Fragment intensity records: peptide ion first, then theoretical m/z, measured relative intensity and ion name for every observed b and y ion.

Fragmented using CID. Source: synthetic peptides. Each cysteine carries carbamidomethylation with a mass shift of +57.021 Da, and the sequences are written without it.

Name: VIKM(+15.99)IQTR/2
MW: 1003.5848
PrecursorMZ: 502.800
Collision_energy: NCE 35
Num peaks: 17
175.12 25 y1
213.16 6 b2
259.16 2 y4^2
276.17 8 y2
341.25 5 b3
365.22 18 b6^2
396.72 100 y6^2
404.23 9 y3
415.74 3 b7^2
453.27 23 y7^2
488.29 14 b4
517.31 18 y4
601.37 8 b5
664.34 35 y5
729.43 3 b6
792.44 26 y6
830.48 3 b7

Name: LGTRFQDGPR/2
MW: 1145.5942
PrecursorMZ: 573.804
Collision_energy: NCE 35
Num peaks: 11
175.12 4 y1
272.16 1 b3
329.19 79 y3
428.26 2 b4
444.22 2 y4
488.75 1 y8^2
703.39 1 b6
719.35 3 y6
818.42 100 b7
875.45 3 y7
972.49 1 b9

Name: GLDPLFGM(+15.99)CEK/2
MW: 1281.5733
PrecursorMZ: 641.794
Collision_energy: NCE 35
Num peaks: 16
286.14 8 b3
383.19 2 b4
436.19 2 y3
496.28 7 b5
499.23 100 y8^2
556.74 38 y9^2
583.22 2 y4
613.28 7 y10^2
700.37 2 b7
787.31 19 y6
847.40 2 b8
900.40 2 y7
997.45 26 y8
1007.43 30 b9
1112.48 5 y9
1136.48 3 b10

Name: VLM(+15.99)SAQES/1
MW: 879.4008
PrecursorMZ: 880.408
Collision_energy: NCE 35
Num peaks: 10
360.20 5 b3
363.15 5 y3
434.19 4 y4
447.23 2 b4
518.26 25 b5
521.22 5 y5
646.32 42 b6
668.26 16 y6
775.37 100 b7
781.34 1 y7

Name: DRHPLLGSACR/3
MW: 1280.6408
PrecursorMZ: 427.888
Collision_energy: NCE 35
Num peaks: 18
253.63 10 b4^2
272.14 4 b2
310.17 96 b5^2
332.17 13 y6^2
335.15 4 y2
366.71 83 b6^2
395.22 19 b7^2
406.19 8 y3
409.19 62 b3
437.23 23 y8^2
438.74 2 b8^2
493.22 17 y4
506.25 4 b4
550.24 96 y5
619.33 31 b5
663.32 100 y6
732.42 2 b6
776.41 2 y7

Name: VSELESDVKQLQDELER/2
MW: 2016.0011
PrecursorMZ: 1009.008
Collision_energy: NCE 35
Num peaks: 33
304.16 7 y2
417.25 21 y3
429.23 7 b4
546.29 68 y4
558.28 14 b5
579.81 4 y9^2
629.34 14 y10^2
645.31 4 b6
661.32 32 y5
730.37 36 y12^2
760.34 32 b7
789.37 32 y6
794.89 11 y13^2
800.89 7 b14^2
851.44 43 y14^2
857.43 7 b15^2
859.40 25 b8
902.46 75 y7
915.96 18 y15^2
959.47 25 y16^2
987.50 29 b9
1030.52 64 y8
1115.56 29 b10
1158.61 100 y9
1228.64 21 b11
1257.68 96 y10
1356.70 7 b12
1372.71 29 y11
1459.74 46 y12
1471.73 43 b13
1588.78 14 y13
1600.77 7 b14
1842.90 11 b16